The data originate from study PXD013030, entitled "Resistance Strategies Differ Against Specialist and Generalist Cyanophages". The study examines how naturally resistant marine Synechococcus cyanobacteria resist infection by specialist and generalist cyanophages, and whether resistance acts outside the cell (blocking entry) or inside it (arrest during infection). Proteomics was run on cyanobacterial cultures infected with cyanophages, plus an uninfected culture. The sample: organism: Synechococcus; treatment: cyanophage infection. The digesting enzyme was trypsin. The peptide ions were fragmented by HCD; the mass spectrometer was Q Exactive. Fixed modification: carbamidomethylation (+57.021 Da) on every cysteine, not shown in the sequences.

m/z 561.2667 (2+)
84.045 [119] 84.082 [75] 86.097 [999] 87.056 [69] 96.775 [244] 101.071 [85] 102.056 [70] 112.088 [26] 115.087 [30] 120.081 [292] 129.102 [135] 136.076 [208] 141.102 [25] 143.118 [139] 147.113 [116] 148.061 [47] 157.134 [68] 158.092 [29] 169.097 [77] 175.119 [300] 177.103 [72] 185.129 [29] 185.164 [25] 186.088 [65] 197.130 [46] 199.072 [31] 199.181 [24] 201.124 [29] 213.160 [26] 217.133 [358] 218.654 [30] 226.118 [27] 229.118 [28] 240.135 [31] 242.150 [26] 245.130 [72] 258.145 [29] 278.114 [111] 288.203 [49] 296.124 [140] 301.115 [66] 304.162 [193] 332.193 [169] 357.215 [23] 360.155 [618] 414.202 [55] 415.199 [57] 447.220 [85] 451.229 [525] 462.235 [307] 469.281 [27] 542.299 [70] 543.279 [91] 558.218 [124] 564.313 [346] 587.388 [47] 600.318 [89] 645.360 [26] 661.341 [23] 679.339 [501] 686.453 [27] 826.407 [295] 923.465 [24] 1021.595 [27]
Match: [-17.0265]-QSPFDLFER
Chance of being right: 0.99
Modified residues: cyclisation to pyroglutamate on the N-terminus | Calculated mass: 1120.5189 Da | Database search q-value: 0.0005 | Measured neutral mass: 1120.519 Da
Ion assignments:
84.045,a1
86.097,immonium L/I
101.071,immonium Q
102.056,immonium E
112.088,immonium R-NH3
120.081,immonium F
158.092,y1-NH3
175.119,y1
199.072,b2
201.124,internal DL-CO
217.133,internal PF-CO
229.118,internal DL
245.130,internal PF
278.114,b3-H2O
296.124,b3
304.162,y2
360.155,internal PFD
451.229,y3
462.235,y7²⁺
558.218,b5
564.313,y4
679.339,y5
826.407,y6
923.465,y7